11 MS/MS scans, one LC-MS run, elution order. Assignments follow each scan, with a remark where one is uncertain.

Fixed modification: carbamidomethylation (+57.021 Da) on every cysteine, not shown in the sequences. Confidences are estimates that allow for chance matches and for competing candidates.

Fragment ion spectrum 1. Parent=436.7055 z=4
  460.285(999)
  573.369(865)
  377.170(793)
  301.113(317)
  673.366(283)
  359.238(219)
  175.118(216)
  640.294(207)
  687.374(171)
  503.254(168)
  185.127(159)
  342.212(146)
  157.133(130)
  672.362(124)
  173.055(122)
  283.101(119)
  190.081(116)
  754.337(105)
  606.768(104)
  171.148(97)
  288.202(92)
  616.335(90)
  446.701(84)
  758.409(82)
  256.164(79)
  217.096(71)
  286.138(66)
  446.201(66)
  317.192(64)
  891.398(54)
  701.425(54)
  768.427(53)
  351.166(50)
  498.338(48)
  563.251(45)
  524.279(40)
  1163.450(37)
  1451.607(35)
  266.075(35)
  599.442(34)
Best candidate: FDGLVSAYHNPHCAR
Estimated confidence: 0.90
Formula: C76H110N24O22S; Error: -1.0 ppm; Intensity explained: 12%; Precursor neutral mass: 1742.793 Da
Fragment assignments: [(175.118, "y1"), (446.201, "y7 2+"), (563.251, "y9 2+"), (606.768, "y10 2+"), (640.294, "y5"), (754.337, "y6"), (891.398, "y7")]
Likely interfering peptide: DGQITAIR, 2+, precursor 437.24. Ions: b2 173.055, y2 288.202, b3 301.113, y3 359.238, y4 460.285, y5 573.369, y6 701.425

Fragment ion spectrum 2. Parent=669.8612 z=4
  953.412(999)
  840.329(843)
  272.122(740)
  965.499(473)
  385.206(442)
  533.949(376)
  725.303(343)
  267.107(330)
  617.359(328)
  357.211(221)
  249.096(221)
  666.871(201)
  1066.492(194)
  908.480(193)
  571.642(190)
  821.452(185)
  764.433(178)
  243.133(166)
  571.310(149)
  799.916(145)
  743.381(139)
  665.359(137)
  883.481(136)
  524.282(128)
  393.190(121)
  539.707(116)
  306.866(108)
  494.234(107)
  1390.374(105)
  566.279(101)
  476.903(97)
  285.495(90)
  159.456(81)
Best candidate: (+42.01)-SHPGATASDRHKVVIIGSGFGGLTAAK
Estimated confidence: 0.90
Formula: C117H190N36O36; Error: +0.5 ppm; Intensity explained: 34%; Taxon: Mycolicibacterium smegmatis; Precursor neutral mass: 2675.416 Da
Fragment assignments: [(249.096, "b2-H2O"), (267.107, "b2"), (357.211, "internal LTAA"), (571.310, "b16 3+"), (571.642, "b16 3+ M+1"), (617.359, "y7"), (665.359, "prec-H2O 4+"), (743.381, "b14 2+"), (764.433, "y8"), (799.916, "b15 2+"), (821.452, "y9"), (908.480, "y10"), (965.499, "y11")]

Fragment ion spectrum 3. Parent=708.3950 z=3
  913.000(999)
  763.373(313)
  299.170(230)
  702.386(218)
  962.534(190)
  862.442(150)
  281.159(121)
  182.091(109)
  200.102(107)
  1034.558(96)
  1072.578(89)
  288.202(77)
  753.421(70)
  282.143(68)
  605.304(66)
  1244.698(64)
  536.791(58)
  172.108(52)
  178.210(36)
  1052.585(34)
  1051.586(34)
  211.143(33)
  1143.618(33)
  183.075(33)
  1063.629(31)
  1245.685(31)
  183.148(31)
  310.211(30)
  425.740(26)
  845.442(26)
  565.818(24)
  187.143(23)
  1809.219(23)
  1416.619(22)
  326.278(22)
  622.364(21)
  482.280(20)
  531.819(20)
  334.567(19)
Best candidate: QAVPLVRSEAPLVGTGMELR
Estimated confidence: 0.90
Formula: C92H159N27O28S; Error: +3.0 ppm; Intensity explained: 91%; Taxon: Mycolicibacterium smegmatis; Precursor neutral mass: 2122.163 Da
Fragment assignments: [(172.108, "a2"), (182.091, "b2-H2O"), (183.075, "b2-NH3"), (183.148, "internal PL-CO"), (200.102, "b2"), (211.143, "internal PL"), (281.159, "b3-H2O"), (282.143, "b3-NH3"), (288.202, "y2"), (299.170, "b3"), (310.211, "internal VPL"), (536.791, "y10 2+"), (565.818, "b11-H2O 2+"), (605.304, "y5"), (622.364, "b12-H2O 2+"), (702.386, "prec-H2O 3+"), (763.373, "y7"), (845.442, "b17-NH3 2+"), (862.442, "y8"), (913.000, "y17 2+"), (962.534, "y18 2+"), (1034.558, "b10-NH3"), (1051.586, "b10"), (1052.585, "b10 M+1"), (1072.578, "y10"), (1143.618, "y11"), (1244.698, "b12-NH3")]

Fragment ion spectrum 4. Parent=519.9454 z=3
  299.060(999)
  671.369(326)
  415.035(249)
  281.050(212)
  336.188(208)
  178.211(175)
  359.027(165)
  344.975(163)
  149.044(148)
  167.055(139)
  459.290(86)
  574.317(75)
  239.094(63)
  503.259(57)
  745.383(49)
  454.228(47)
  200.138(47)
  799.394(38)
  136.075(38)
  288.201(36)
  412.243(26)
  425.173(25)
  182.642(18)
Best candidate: NLQFIEAAPDLQAK
Estimated confidence: 0.90
Formula: C70H112N18O22; Error: -3.5 ppm; Intensity explained: 28%; Taxon: Mycolicibacterium smegmatis; Precursor neutral mass: 1556.814 Da
Fragment assignments: [(200.138, "a2"), (336.188, "y6 2+"), (454.228, "internal PDLQ"), (459.290, "y4"), (503.259, "b4"), (574.317, "y5"), (671.369, "y6"), (745.383, "b6"), (799.394, "b7-NH3")]

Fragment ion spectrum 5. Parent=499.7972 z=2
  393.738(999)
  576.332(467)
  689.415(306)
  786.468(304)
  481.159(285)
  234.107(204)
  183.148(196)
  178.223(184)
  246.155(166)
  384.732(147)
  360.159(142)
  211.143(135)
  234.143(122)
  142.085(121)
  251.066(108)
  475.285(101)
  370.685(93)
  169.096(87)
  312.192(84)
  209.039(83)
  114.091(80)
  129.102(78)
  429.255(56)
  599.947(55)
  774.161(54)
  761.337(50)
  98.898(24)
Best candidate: (+42.01)-VAPLTLQSK
Estimated confidence: 0.99
Formula: C45H79N11O14; Error: -0.9 ppm; Intensity explained: 69%; Taxon: Mycolicibacterium smegmatis; Precursor neutral mass: 997.580 Da
Fragment assignments: [(114.091, "a1"), (129.102, "y1-H2O"), (142.085, "b1"), (169.096, "internal AP"), (183.148, "internal PL-CO"), (211.143, "internal PL"), (234.143, "y2"), (312.192, "internal PLT"), (384.732, "y7-H2O 2+"), (393.738, "y7 2+"), (429.255, "y8 2+"), (475.285, "y4"), (576.332, "y5"), (689.415, "y6"), (786.468, "y7")]

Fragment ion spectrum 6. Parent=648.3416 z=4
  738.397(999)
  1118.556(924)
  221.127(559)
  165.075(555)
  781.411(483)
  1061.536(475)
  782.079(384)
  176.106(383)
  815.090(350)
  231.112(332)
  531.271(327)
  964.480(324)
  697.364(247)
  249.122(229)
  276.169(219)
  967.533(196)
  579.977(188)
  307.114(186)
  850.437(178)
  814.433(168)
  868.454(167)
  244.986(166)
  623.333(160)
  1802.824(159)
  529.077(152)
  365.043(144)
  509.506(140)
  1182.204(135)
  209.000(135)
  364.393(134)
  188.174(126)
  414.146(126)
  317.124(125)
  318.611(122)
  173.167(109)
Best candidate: FTEPRPGDVVVFKGPPSWNIGYK
Estimated confidence: 0.90
Formula: C123H180N30O32; Error: -0.3 ppm; Intensity explained: 56%; Taxon: Mycolicibacterium smegmatis; Precursor neutral mass: 2589.337 Da
Fragment assignments: [(221.127, "a2"), (231.112, "b2-H2O"), (249.122, "b2"), (276.169, "internal FK"), (531.271, "y9 2+"), (697.364, "y12 2+"), (738.397, "y20 3+"), (781.411, "y21 3+"), (815.090, "y22 3+"), (964.480, "y8"), (1061.536, "y9"), (1118.556, "y10")]

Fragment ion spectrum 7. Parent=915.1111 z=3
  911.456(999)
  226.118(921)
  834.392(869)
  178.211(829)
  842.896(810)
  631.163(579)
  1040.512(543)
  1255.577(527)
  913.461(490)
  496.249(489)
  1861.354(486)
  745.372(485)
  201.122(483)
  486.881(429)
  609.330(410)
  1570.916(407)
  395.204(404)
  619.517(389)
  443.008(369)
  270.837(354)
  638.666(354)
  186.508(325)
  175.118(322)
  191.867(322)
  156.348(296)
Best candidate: DISTTQVSVQPQFGTDGASNTITGYR
Estimated confidence: 0.90
Formula: C116H183N33O44; Error: +0.7 ppm; Intensity explained: 60%; Taxon: Mycolicibacterium smegmatis; Precursor neutral mass: 2742.311 Da
Fragment assignments: [(175.118, "y1"), (201.122, "a2"), (226.118, "internal QP"), (395.204, "y3"), (496.249, "y4"), (609.330, "y5"), (745.372, "b7"), (834.392, "y16-NH3 2+"), (842.896, "y16 2+"), (911.456, "y8"), (913.461, "b9-H2O"), (1040.512, "y20-H2O 2+"), (1255.577, "y12")]

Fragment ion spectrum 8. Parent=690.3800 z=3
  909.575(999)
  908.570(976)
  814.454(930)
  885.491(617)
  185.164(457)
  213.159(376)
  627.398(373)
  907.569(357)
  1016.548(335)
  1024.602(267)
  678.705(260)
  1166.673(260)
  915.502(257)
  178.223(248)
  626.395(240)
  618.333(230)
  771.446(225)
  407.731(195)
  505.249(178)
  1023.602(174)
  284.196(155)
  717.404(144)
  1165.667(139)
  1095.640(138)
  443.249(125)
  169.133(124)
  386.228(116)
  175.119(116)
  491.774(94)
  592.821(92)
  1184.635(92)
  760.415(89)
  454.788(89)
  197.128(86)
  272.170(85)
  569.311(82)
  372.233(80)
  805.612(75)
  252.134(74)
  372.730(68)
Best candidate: ARLPYGLNPATTPVLGSWR
Estimated confidence: 0.99
Formula: C95H149N27O25; Error: -1.7 ppm; Intensity explained: 37%; Taxon: Mycolicibacterium smegmatis; Precursor neutral mass: 2068.118 Da
Fragment assignments: [(175.119, "y1"), (386.228, "b7 2+"), (407.731, "y7 2+"), (443.249, "b8 2+"), (491.774, "b9 2+"), (505.249, "y4"), (592.821, "y11 2+"), (618.333, "y5"), (717.404, "y6"), (771.446, "b7"), (814.454, "y7"), (885.491, "b8"), (915.502, "y8"), (1016.548, "y9"), (1184.635, "y11")]

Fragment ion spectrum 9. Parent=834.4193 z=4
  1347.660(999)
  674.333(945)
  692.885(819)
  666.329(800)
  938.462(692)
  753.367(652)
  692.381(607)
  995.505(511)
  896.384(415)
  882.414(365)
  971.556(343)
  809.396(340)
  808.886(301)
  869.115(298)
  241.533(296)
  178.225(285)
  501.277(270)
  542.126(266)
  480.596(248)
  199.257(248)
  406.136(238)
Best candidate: QVSDQVLFTDGGVILEQGTPAAVIDDPQHER
Estimated confidence: 0.60
Precursor neutral mass: 3333.648 Da
Fragment assignments: [(666.329, "y5"), (674.333, "y12 2+"), (753.367, "y14 2+"), (808.886, "y15-NH3 2+"), (896.384, "y7"), (938.462, "y17 2+"), (1347.660, "y12")]

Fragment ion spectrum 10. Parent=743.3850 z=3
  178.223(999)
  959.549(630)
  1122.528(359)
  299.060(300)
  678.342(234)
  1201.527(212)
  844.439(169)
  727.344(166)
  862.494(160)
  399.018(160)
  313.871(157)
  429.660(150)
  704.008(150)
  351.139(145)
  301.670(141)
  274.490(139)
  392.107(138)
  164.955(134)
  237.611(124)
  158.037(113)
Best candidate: RYQVMVESEFPGELGVLFK
Estimated confidence: 0.60
Precursor neutral mass: 2227.133 Da
Fragment assignments: [(678.342, "b5"), (862.494, "y8"), (959.549, "y9"), (1122.528, "b9")]

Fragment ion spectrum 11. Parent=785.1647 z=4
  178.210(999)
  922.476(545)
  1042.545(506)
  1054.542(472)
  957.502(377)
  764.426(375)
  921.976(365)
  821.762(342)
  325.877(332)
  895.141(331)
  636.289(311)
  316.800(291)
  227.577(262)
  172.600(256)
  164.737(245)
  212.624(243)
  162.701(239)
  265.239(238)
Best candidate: ALNEAVDEVIAVADAEGIDAGAVKGGTLEIAR
Estimated confidence: 0.60
Precursor neutral mass: 3136.630 Da
Fragment assignments: [(764.426, "y16 2+"), (921.976, "y19 2+"), (922.476, "y19 2+ M+1"), (957.502, "y20 2+"), (1042.545, "y22 2+"), (1054.542, "b10")]

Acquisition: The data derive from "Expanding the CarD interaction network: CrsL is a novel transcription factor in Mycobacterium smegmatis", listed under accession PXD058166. Sample: Mycolicibacterium smegmatis. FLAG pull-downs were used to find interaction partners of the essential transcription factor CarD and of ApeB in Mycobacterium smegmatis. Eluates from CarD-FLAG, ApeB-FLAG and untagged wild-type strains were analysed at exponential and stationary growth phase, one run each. Anti-FLAG M2 resin immunoprecipitation from lysates, elution with 3x FLAG peptide, tryptic digestion; nanoLC on Acclaim PepMap100 50 cm column coupled to Orbitrap Fusion Lumos, label-free. Experimental condition: material: cells; genotype: CarD-FLAG; treatment: anhydrotetracycline induction; dose: 1 ng/mL anhydrotetracycline; time: stationary phase (24 h); medium: Middlebrook 7H9 with 0.2% glycerol and 0.05% Tween 80; extract: anti-FLAG immunoprecipitation eluate. Cleaved with trypsin. Acquisition: HCD on Orbitrap Fusion Lumos.